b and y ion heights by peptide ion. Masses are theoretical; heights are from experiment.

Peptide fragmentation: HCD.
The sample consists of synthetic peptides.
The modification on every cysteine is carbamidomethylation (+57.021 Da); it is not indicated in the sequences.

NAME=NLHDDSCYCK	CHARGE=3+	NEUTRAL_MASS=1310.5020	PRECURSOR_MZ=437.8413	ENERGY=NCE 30
No.|mass|height|annotation
1|147.113|23|y1
2|228.134|1|b2
3|235.607|7|y3(2+)
4|298.127|4|b5(2+)
5|307.143|59|y2
6|315.622|10|y4(2+)
7|341.643|7|b6(2+)
8|359.138|1|y5(2+)
9|365.193|7|b3
10|470.207|100|y3
11|480.220|3|b4
12|542.695|17|y8(2+)
13|595.247|21|b5
14|599.237|7|y9(2+)
15|630.237|36|y4
16|682.279|14|b6
17|717.269|8|y5
18|832.296|3|y6
19|842.310|2|b7
20|947.323|10|y7
$$$$

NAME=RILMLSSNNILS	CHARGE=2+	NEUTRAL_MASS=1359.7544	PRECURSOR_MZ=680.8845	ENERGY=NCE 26
No.|mass|height|annotation
1|106.050|1|y1
2|219.134|37|y2
3|332.218|1|y3
4|357.720|1|b6(2+)
5|383.277|10|b3
6|458.258|4|b8(2+)
7|514.317|9|b4
8|515.279|100|b9(2+)
9|571.821|100|b10(2+)
10|627.401|26|b5
11|628.363|11|b11(2+)
12|714.433|9|b6
13|734.368|2|y7
14|801.465|4|b7
15|915.508|10|b8
16|1029.551|68|b9
17|1142.635|59|b10
$$$$

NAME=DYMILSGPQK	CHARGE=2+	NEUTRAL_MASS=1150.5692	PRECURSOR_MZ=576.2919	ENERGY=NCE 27
No.|mass|height|annotation
1|147.113|7|y1
2|275.171|1|y2
3|279.098|82|b2
4|315.184|1|y6(2+)
5|371.727|1|y7(2+)
6|372.224|9|y3
7|410.138|53|b3
8|429.246|30|y4
9|437.247|5|y8(2+)
10|516.278|50|y5
11|518.778|1|y9(2+)
12|523.222|17|b4
13|629.362|100|y6
14|636.306|4|b5
15|723.338|2|b6
16|742.446|72|y7
17|873.486|57|y8
$$$$

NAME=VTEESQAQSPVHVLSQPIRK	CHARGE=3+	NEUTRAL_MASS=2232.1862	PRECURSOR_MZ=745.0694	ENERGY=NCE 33
No.|mass|height|annotation
1|147.113|53|y1
2|201.123|53|b2
3|513.351|34|y4
4|539.330|27|y9(2+)
5|637.391|36|y11(2+)
6|641.409|13|y5
7|680.907|47|y12(2+)
8|728.441|42|y6
9|780.454|98|y14(2+)
10|841.525|63|y7
11|844.484|27|y15(2+)
12|888.000|100|y16(2+)
13|940.594|39|y8
14|952.521|46|y17(2+)
15|1017.042|47|y18(2+)
16|1067.566|21|y19(2+)
17|1077.653|31|y9
18|1273.774|39|y11
19|1360.806|24|y12
$$$$